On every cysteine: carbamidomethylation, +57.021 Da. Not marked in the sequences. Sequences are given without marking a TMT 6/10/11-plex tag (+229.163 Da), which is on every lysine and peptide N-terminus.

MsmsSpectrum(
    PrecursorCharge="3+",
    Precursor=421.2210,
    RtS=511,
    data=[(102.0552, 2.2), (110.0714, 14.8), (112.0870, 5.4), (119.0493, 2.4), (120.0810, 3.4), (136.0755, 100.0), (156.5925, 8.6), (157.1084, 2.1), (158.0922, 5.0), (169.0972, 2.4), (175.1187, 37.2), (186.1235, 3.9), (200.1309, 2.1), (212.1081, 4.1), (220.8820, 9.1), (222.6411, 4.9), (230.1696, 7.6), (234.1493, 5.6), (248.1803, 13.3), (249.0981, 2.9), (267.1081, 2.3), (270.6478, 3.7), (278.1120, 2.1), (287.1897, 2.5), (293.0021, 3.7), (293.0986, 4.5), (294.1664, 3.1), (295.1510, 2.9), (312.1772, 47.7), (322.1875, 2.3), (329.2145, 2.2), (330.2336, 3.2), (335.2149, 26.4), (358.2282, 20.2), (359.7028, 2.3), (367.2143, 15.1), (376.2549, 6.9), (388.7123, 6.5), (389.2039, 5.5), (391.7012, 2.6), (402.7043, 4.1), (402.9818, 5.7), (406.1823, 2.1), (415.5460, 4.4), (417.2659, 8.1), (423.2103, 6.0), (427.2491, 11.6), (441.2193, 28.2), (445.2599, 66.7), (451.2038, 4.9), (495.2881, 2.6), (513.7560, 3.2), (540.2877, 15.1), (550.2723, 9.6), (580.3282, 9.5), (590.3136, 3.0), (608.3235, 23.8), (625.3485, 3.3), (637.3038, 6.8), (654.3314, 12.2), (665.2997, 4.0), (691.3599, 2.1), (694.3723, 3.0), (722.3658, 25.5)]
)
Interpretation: GASYNVEHR
Conf.: 99%
Formula: C51[13C]4H85N16[15N]O17
Cleavages seen: 8 of 8
Neutral mass: 1260.641 Da
Order taken from the database: none
Fragment ions:
ion	m/z
immonium E	102.0552
immonium H	110.0714
immonium R-NH3	112.0870
immonium Y	136.0755
y2^2	156.5925
y1-H2O	157.1084
y1-NH3	158.0922
y1	175.1187
y3-H2O^2	212.1081
intact tag	230.1696
internal EH-H2O	249.0981
internal EH	267.1081
y4^2	270.6478
internal YN	278.1120
b1	287.1897
y2-H2O	294.1664
y2-NH3	295.1510
y2	312.1772
a2	330.2336
b2	358.2282
prec-NH3^3	415.5460
a3	417.2659
y3-H2O	423.2103
b3-H2O	427.2491
y3	441.2193
b3	445.2599
y4	540.2877
a4	580.3282
b4-H2O	590.3136
b4	608.3235
y5-NH3	637.3038
y5	654.3314
a5	694.3723
b5	722.3658

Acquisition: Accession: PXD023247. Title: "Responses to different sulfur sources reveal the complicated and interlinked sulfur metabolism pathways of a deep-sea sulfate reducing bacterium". Organism: Oceanidesulfovibrio marinus. Sample conditions: run type: fraction series; strain: CS1; material: cells. Protease used: trypsin. Instrument used: Q Exactive Plus. Fragmentation used: HCD.